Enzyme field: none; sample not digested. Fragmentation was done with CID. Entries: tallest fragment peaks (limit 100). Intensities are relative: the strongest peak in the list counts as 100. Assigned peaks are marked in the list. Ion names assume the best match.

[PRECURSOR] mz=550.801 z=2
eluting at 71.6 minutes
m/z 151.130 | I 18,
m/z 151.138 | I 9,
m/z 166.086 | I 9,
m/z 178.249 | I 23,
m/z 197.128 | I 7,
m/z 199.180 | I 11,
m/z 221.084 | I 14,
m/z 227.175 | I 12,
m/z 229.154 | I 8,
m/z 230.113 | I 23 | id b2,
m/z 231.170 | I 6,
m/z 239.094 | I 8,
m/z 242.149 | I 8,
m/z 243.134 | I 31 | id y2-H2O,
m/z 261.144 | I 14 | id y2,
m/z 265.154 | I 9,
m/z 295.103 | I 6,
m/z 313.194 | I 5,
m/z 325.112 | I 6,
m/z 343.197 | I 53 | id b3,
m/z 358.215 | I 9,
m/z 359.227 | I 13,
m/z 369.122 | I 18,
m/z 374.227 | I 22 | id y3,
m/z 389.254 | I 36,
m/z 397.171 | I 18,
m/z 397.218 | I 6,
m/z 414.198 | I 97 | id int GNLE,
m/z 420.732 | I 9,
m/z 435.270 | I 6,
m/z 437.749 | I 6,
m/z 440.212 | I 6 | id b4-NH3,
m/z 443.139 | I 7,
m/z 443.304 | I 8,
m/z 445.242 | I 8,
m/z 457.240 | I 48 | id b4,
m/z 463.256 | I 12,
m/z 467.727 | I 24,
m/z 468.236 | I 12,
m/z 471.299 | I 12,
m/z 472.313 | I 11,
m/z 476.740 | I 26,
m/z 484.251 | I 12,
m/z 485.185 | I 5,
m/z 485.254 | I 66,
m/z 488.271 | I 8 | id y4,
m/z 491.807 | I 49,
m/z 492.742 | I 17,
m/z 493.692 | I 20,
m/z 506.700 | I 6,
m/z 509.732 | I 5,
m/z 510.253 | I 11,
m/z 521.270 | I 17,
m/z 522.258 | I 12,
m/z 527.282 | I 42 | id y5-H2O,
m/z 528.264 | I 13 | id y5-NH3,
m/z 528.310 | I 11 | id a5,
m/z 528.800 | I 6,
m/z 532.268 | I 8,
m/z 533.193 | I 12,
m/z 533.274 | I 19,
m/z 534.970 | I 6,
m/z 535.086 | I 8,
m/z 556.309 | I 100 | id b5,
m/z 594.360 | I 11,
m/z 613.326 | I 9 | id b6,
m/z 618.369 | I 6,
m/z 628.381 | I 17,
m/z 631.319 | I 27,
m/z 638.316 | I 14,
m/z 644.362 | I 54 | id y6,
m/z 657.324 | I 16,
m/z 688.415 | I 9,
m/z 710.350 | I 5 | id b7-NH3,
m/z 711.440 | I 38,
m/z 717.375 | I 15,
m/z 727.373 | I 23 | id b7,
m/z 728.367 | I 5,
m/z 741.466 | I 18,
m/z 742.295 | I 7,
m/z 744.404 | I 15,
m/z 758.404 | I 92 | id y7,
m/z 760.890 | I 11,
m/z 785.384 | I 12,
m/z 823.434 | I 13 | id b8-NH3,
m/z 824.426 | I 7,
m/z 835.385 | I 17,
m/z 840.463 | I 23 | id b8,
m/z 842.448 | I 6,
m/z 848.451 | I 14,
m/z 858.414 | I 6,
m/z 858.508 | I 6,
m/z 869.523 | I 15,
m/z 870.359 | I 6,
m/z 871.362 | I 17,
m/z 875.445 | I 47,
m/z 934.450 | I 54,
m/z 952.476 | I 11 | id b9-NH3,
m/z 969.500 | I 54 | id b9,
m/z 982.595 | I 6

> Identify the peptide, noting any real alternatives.
TQINVGNLEL, 99%
Apparently also in the isolation window: LLMIFSHQL, charge 2, m/z 551.31; its peaks: 227.18 -> b2; 358.22 -> b3; 397.22 -> y3; 471.30 -> b4; 484.25 -> y4; 618.37 -> b5; 631.32 -> y5; 744.40 -> y6; 875.45 -> y7